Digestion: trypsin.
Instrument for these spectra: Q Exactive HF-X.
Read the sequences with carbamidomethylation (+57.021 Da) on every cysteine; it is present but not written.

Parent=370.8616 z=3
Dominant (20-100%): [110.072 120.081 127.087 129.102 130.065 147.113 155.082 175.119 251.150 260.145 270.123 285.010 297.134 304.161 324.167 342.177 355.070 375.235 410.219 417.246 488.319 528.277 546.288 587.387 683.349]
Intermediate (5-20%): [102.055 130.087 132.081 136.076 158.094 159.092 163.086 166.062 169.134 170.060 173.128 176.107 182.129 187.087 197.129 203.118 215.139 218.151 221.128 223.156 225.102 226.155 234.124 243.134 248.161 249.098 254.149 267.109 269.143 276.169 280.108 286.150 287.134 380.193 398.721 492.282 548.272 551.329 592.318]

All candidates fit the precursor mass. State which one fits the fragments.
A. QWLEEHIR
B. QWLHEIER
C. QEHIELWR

B, which is QWLHEIER. Matched b and y ions stand at 4 for A, 7 for B and 1 for C.

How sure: 99%
Fragment assignments: imm(H) at 110.072, y4 at 546.288, y5^2 at 342.177, y1 at 175.119, y3 at 417.246, y2 at 304.161, b2-H2O at 297.134, y5 at 683.349, y4-H2O at 528.277, b3-H2O at 410.219, imm(W) at 159.092, imm(E) at 102.055, y6^2 at 398.721, y2-NH3 at 287.134, y1-NH3 at 158.094, int. LHE at 380.193, y2-H2O at 286.150